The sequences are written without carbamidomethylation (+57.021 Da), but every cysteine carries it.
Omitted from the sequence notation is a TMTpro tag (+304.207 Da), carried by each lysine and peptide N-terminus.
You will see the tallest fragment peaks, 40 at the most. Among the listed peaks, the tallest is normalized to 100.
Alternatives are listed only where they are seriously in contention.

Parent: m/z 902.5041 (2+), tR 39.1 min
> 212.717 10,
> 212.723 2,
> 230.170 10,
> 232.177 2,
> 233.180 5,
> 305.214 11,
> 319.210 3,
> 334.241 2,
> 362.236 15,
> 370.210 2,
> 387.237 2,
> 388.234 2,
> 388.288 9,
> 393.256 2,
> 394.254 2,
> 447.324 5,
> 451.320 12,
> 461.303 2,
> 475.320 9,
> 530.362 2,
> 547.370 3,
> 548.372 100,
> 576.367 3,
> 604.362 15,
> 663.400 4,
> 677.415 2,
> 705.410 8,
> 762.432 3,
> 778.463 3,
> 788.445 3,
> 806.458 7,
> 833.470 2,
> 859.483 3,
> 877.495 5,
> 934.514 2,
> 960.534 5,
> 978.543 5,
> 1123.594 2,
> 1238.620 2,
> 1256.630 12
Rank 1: GLETTATYDPK
Confidence: confident, 99%
Modifications: only the fixed ones | Elemental formula: C68[13C]14H132N14[15N]4O26 | Theoretical neutral mass: 1802.9911 Da | Precursor error: +1.4 ppm | Taxon: Rattus norvegicus | Measured neutral mass: 1802.994 Da
Interpreted peaks: 451.320 [y1], 548.372 [y2], 663.400 [y3], 362.236 [b1], 475.320 [b2], 604.362 [b3], 705.410 [b4], 806.458 [b5], 877.495 [b6], 978.543 [b7], 1256.630 [b9], 530.362 [y2-H2O], 788.445 [b5-H2O], 859.483 [b6-H2O], 960.534 [b7-H2O], 1123.594 [b8-H2O], 1238.620 [b9-H2O], 334.241 [a1], 447.324 [a2], 576.367 [a3], 677.415 [a4], 778.463 [a5], 305.214 [intact tag]

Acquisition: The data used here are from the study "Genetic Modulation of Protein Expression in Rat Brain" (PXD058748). Sampled organism(s): Rattus norvegicus. Sample conditions: material: whole brain. enzyme=trypsin. Peptides were fragmented with HCD and the spectra were recorded on Orbitrap Fusion.